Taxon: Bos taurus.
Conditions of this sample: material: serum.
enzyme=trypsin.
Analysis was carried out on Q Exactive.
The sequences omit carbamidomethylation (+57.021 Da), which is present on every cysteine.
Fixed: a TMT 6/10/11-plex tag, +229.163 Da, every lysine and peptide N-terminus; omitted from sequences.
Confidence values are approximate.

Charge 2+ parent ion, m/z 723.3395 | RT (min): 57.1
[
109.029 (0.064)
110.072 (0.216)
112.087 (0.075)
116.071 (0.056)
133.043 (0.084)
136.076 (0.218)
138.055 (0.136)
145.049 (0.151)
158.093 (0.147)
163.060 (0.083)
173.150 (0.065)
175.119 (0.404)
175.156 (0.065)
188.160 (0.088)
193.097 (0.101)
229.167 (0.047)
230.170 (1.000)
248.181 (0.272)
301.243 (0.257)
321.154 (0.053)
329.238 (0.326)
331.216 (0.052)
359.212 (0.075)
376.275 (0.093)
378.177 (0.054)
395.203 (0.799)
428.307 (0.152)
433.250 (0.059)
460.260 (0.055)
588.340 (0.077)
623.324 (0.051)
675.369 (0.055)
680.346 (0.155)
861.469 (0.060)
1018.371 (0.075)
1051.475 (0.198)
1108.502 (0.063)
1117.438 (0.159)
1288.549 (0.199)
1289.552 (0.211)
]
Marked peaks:
175.12 → y1
395.20 → y3
1018.37 → y8
1117.44 → y9
329.24 → b1
428.31 → b2
588.34 → b3
675.37 → b4
1051.48 → b7
1108.50 → b8
158.09 → y1-NH3
321.15 → y2-NH3
378.18 → y3-NH3
301.24 → a1
112.09 → imm(R-NH3)
133.04 → imm(C(cam))
136.08 → imm(Y)
230.17 → whole tag
Best candidate: VVCSCTDGYR
How sure: 0.99
Alternatives: n/a
PTMs: only the fixed ones
Elemental formula: C56[13C]4H97N16[15N]O20S2
Monoisotopic mass: 1444.6642 Da
Share of listed intensity explained: 64%
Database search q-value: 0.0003
Organism: Bos taurus
Precursor neutral mass: 1444.664 Da
Order not fixed by the main ion series: C5-D7